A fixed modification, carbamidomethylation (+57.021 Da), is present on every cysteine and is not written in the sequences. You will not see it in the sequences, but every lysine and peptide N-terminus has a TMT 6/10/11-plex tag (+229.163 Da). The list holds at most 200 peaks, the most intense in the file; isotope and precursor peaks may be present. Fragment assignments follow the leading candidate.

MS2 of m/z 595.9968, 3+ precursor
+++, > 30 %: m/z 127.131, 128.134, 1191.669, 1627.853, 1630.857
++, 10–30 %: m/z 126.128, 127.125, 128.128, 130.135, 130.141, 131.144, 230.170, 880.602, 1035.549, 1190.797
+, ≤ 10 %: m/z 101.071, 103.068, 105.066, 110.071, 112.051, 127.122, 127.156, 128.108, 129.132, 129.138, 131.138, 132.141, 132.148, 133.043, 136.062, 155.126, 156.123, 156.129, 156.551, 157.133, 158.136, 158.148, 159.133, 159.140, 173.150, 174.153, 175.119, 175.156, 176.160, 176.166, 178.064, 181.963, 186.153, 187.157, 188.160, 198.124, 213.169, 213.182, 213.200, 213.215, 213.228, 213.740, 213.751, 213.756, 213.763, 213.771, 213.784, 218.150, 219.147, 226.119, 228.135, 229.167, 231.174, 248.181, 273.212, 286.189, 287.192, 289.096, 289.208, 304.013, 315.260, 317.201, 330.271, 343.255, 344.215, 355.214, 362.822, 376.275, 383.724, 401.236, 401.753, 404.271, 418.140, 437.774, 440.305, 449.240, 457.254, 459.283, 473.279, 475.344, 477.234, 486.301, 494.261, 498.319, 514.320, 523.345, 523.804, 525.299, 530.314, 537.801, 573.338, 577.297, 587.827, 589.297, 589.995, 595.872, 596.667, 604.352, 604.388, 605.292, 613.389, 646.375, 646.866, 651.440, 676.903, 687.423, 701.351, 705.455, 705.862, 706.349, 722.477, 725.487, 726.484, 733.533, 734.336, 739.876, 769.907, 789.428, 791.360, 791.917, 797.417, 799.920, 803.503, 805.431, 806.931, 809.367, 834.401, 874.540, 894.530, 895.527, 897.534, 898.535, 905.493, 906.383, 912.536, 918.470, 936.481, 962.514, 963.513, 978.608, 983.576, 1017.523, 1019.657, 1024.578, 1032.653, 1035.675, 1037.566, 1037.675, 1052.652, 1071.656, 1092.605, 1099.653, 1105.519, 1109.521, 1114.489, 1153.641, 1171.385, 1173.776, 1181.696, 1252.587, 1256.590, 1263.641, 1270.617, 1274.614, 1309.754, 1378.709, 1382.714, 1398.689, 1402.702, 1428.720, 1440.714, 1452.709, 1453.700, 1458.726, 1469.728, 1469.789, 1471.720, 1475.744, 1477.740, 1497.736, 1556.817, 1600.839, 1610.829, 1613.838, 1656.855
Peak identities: 101.071 immonium Q, 126.128 reporter, 127.122 reporter, 127.125 reporter, 127.131 reporter, 128.128 reporter, 128.134 reporter, 129.132 reporter, 129.138 reporter, 130.135 reporter, 130.141 reporter, 131.138 reporter, 131.144 reporter, 132.141 reporter isotope, 132.148 reporter isotope, 133.043 immonium C(cam), 230.170 tag ion, 231.174 tag ion isotope, 289.208 a1, 317.201 b1, 376.275 y1, 449.240 a2, 477.234 b2, 498.319 y4²⁺, 523.345 y2, 577.297 a3, 589.995 precursor-H2O³⁺, 605.292 b3, 646.375 y7-H2O²⁺, 646.866 y7-NH3²⁺, 705.862 b8²⁺, 734.336 b4, 791.360 b5, 880.602 y3, 906.383 b6, 978.608 y4-NH3, 1052.652 y5, 1181.696 y6, 1263.641 b7, 1309.754 y7, 1469.789 y8
Call: SCQEGDKFK, highly likely
Mods: only the fixed ones; Formula: C69[13C]12H131N16[15N]3O23S; Precursor error: -0.8 ppm; Explained intensity: 46%; Backbone bonds with an ion: 8 of 8; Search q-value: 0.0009; Protein: Protein S100-A2 (S100A2, P29034); Protein positions: 21-29; Organism: Homo sapiens; Observed mass: 1784.969 Da; Cleavage: one end was not made by the enzyme

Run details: Sample from Homo sapiens. Conditions of this sample: material: esophageal biopsy; multiplexed: Barrett's esophagus, paired adjacent normal and non-Barrett's control biopsies. Cleavage enzyme: trypsin. Spectra were acquired on Q Exactive HF-X. Note that fragments of known charge are reported as if singly charged.